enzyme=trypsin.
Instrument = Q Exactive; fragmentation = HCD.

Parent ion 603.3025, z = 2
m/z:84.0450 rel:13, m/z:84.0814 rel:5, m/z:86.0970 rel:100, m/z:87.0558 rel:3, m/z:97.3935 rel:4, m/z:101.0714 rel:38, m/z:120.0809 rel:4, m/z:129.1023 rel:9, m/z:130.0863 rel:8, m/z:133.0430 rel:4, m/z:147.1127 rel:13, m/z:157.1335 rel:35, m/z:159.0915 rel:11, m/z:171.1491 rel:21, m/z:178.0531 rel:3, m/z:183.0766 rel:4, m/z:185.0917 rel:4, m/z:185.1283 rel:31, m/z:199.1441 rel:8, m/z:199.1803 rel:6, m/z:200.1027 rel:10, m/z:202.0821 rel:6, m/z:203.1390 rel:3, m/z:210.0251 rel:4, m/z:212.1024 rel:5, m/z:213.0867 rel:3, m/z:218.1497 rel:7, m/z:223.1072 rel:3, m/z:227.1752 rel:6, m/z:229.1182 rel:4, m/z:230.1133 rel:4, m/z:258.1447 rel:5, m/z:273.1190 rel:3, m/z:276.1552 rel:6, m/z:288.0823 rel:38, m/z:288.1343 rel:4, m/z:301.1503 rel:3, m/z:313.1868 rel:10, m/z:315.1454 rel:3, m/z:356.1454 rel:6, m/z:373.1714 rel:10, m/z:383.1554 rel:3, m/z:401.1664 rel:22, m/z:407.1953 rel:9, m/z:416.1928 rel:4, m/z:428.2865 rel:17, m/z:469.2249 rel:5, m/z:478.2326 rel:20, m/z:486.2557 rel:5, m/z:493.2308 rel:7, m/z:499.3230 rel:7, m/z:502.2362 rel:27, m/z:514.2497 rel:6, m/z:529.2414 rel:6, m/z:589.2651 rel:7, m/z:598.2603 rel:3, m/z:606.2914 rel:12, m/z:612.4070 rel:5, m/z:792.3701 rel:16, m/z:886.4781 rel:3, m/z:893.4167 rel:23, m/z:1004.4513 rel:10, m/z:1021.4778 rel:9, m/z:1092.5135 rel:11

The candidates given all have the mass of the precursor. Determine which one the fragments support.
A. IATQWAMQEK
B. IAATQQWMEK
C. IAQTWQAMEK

C, that is, IAQTWQAMEK. Match counts for b and y ions: 7 for A, 6 for B and 11 for C.

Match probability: 99%
Peaks accounted for: 147.1127 is y1, 276.1552 is y2, 407.1953 is y3, 478.2326 is y4, 606.2914 is y5, 792.3701 is y6, 893.4167 is y7, 1021.4778 is y8, 1092.5135 is y9, 185.1283 is b2, 313.1868 is b3, 129.1023 is y1-H2O, 130.0863 is y1-NH3, 258.1447 is y2-H2O, 589.2651 is y5-NH3, 1004.4513 is y8-NH3, 502.2362 is y8-H2O(2+), 157.1335 is a2, 200.1027 is AQ internal, 212.1024 is QT-H2O internal, 230.1133 is QT internal, 288.1343 is TW internal, 301.1503 is AQT internal, 315.1454 is WQ internal, 416.1928 is QTW internal, 84.0450 is imm(E-H2O), 84.0814 is imm(K-NH3), 86.0970 is imm(L/I), 101.0714 is imm(Q), 159.0915 is imm(W)